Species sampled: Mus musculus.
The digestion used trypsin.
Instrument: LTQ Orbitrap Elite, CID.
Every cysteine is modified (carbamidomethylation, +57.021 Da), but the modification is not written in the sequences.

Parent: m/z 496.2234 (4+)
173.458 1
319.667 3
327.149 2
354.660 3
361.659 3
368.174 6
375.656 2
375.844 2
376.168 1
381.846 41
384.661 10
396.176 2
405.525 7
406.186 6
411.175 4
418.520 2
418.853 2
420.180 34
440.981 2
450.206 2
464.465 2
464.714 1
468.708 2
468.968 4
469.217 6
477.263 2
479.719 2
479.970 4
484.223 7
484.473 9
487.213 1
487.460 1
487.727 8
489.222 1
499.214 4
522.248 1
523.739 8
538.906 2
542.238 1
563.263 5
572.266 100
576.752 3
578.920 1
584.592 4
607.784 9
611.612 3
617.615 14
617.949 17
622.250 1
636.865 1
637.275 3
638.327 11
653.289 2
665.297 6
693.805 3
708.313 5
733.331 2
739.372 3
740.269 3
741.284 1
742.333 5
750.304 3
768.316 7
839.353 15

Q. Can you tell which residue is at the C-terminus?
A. Residue: lysine (K).

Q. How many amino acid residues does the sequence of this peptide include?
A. 17 residues.

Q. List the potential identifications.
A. MVHMPGDAPFCTPEQHK (confidence 0.99)

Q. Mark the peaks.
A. 319.67 [y_5++], 327.15 [b_6++], 368.17 [b_3], 375.66 [b_7-H2O++], 381.85 [y_9+++], 384.66 [b_7++], 405.53 [y_10+++], 411.18 [b_8-H2O++], 420.18 [b_8++], 450.21 [y_7++], 468.71 [b_9++], 499.21 [b_4], 523.74 [y_8++], 538.91 [y_14+++], 542.24 [b_10++], 563.26 [y_9-H2O++], 572.27 [y_9++], 584.59 [y_15+++], 607.78 [y_10++], 617.62 [y_16+++], 617.95 [y_16+++ M+1], 622.25 [b_11++], 638.33 [y_5], 653.29 [b_6], 665.30 [y_11++], 693.81 [y_12++], 733.33 [y_13-H2O++], 739.37 [y_6], 742.33 [y_13++], 750.30 [b_7-H2O], 768.32 [b_7], 839.35 [b_8]

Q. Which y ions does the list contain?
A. y5, y6, y7, y8, y9, y10, y11, y12, y13, y14, y15 and y16.

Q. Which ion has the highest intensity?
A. m/z 572.266 is assigned as y_9++, that is, the last 9 residues (PFCTPEQHK), charge 2+.

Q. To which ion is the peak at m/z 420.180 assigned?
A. Assignment for m/z 420.180: b_8++, i.e. the first 8 residues (MVHMPGDA), charge 2+.

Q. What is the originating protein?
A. Acid-sensing ion channel 2 (Asic2, Q925H0), residues 324 to 340.